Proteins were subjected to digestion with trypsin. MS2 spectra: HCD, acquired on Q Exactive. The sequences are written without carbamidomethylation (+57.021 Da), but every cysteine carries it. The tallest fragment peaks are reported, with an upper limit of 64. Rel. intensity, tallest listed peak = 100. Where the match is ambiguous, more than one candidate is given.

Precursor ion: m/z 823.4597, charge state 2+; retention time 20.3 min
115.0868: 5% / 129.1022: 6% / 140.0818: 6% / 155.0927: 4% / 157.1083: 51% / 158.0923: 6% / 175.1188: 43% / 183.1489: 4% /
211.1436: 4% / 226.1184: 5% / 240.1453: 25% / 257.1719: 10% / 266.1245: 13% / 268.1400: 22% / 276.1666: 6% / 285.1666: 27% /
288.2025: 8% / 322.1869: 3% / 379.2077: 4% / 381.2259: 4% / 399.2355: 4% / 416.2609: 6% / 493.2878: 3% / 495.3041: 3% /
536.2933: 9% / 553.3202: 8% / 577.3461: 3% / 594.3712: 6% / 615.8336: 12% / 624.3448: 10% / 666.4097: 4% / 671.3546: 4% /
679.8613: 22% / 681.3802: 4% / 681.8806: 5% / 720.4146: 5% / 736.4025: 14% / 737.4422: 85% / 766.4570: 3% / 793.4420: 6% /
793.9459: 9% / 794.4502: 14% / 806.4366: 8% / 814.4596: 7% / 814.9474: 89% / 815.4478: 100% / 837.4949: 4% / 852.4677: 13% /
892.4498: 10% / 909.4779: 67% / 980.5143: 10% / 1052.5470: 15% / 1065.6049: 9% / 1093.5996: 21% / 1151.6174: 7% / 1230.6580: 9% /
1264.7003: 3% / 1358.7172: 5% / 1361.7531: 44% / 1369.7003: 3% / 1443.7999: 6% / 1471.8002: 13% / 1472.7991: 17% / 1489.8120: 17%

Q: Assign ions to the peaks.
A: y(1)+ +R at 175.1188, y(2)+ +I at 288.2025, y(3)+ +Q at 416.2609, y(4)+ +H at 553.3202, y(5)+ +I at 666.4097, y(6)+ +A at 737.4422, y(7)+ +D at 852.4677, y(9)+ +AE at 1052.5470, y(10)+ +V at 1151.6174, y(11)+ +L at 1264.7003, y(12)+ +P at 1361.7531, y(12)++ at 681.3802, y(13)+ +Q at 1489.8120, b(2)+ +RQ at 285.1666, b(4)+ +PL at 495.3041, b(5)+ +V at 594.3712, b(7)+ +AE at 794.4502, b(8)+ +D at 909.4779, b(9)+ +A at 980.5143, b(10)+ +I at 1093.5996, b(11)+ +H at 1230.6580, b(11)++ at 615.8336, b(12)+ +Q at 1358.7172, b(12)++ at 679.8613, b(13)+ +I at 1471.8002, b(13)++ at 736.4025, y(1)-H2O+ at 157.1083, y(1)-NH3+ at 158.0923, y(3)-NH3+ at 399.2355, y(4)-NH3+ at 536.2933, y(6)-NH3+ at 720.4146, y(11)-NH3++ at 624.3448, b(2)-NH3+ at 268.1400, b(5)-NH3+ at 577.3461, b(8)-NH3+ at 892.4498, b(12)-NH3++ at 671.3546, a(2)+ at 257.1719, a(7)+ at 766.4570, a(10)+ at 1065.6049, a(13)+ at 1443.7999, precursor-H2O++ at 814.4596, precursor-NH3++ at 814.9474, internal-PL-CO at 183.1489, internal-PL at 211.1436, internal-QP at 226.1184, internal-HQ at 266.1245, internal-AIH at 322.1869, internal-IHQ at 379.2077, y(12)++ isotope at 681.8806, precursor-NH3++ isotope at 815.4478, b(13)+ isotope at 1472.7991

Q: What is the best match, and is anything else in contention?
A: RQPLVAEDAIHQIR (99%)

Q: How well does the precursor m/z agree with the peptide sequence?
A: The m/z should be 823.4603 in theory, so the error is -0.7 ppm.

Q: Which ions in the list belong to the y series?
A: y1, y2, y3, y4, y5, y6, y7, y9, y10, y11, y12 and y13.

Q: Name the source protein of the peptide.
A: Phospho-2-dehydro-3-deoxyheptonate aldolase (aroF, B6EGC3), residues 278 to 291.

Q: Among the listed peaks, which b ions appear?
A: b2, b4, b5, b7, b8, b9, b10, b11, b12 and b13.